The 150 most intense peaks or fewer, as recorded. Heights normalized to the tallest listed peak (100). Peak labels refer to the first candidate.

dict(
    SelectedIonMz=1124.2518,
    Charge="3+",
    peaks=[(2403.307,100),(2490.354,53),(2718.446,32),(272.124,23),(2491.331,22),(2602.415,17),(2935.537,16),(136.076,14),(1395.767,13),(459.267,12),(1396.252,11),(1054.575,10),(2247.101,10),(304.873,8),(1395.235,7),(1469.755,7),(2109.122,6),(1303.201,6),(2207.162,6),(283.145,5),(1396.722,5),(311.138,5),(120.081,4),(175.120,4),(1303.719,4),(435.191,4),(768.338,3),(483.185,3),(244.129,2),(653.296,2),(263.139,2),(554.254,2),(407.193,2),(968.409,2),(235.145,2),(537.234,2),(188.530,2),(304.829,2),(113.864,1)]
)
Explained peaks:
175.120 y1 +R
459.267 y4 +IGN
1054.575 y20²⁺
2207.162 y21 +V
2403.307 y23 +PV
2490.354 y24 +S
2718.446 y26 +DL
1395.235 y27²⁺ +A
272.124 b3 +GDV
435.191 b4 +Y
653.296 b6 +FA
244.129 a3
407.193 a4
235.145 int(VY-CO)
263.139 int(VY)
283.145 int(YF-CO)
311.138 int(YF)
120.081 imm F
136.076 imm Y
Best hit: GDVYFADLSPVVGSEQGGVRPVLVIQNDIGNR
Conf.: 90%
Modifications: none; Chemical formula: C148H236N42O48; Precursor error: +0.5 ppm; Intensity explained: 67%; Cleavages seen: 10 of 31; From protein: Endoribonuclease EndoA (ndoA, P96622); Species: Bacillus subtilis; Residues whose order the peaks leave open: G1-V3, D7-L8, P10-V11, G13-D28, I29-N31

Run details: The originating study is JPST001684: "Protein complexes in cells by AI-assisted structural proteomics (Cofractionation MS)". The origin of the sample is Bacillus subtilis subsp. subtilis str. 168. Sample conditions: strain: 168. Digestion protease: trypsin. Instrument: Q Exactive.